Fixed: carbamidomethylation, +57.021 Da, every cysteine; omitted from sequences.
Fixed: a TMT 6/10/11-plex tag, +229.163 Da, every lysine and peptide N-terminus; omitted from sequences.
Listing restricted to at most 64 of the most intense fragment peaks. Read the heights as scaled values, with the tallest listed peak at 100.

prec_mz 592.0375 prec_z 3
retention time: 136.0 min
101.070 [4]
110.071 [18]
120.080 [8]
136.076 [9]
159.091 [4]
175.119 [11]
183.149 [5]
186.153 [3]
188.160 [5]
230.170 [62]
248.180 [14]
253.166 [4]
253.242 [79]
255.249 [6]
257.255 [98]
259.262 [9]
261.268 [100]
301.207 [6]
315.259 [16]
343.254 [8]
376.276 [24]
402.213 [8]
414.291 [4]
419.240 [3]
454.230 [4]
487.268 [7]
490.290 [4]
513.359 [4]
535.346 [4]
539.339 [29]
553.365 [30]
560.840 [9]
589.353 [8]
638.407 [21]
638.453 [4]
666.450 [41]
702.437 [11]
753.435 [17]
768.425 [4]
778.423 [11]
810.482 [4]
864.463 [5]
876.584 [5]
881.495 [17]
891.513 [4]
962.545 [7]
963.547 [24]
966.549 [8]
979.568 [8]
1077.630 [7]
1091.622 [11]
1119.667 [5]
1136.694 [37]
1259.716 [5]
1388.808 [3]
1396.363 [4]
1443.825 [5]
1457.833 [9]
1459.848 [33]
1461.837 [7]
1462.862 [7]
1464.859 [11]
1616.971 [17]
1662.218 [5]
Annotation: y1 +K 376.276 | y2 +Y 539.339 | y3 +V 638.407 | y4 +D 753.435 | y5 +Q 881.495 | y7 +PL 1091.622 | b1 +A 301.207 | b2 +L 414.291 | b8 1136.694 | y5-NH3 864.463 | b3-NH3 553.365 | b4-NH3 666.450 | b6-NH3 876.584 | b8-NH3 1119.667 | PLQD internal 454.230 | Imm-Q 101.070 | Imm-Y 136.076 | whole tag 230.170
Proposed peptides:
1. ALRLPLQDVYK: 99%
Modified residues: only the fixed ones; Calculated monoisotopic mass: 1773.0918 Da; Precursor mass error: -0.7 ppm; Cleavages seen: 8 of 10; From protein: Elongation factor 1-alpha (EF1-alpha, Q6BD10); Residues: 245-255; Precursor neutral mass: 1773.091 Da

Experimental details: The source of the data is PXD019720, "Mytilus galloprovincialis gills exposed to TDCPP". Organism(s): Mytilus galloprovincialis. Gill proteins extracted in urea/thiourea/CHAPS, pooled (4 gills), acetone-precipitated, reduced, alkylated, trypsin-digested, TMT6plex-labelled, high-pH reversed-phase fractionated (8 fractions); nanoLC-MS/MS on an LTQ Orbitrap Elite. Sample details: run type: fraction series; material: gills; mixed conditions: control, solvent control (acetone) and TDCPP 10 µg/L at 7 and 28 days; extract: high pH reversed-phase peptide fraction; fraction: fraction 8. The digestion used trypsin. The mass spectrometer used for acquisition was LTQ Orbitrap Elite.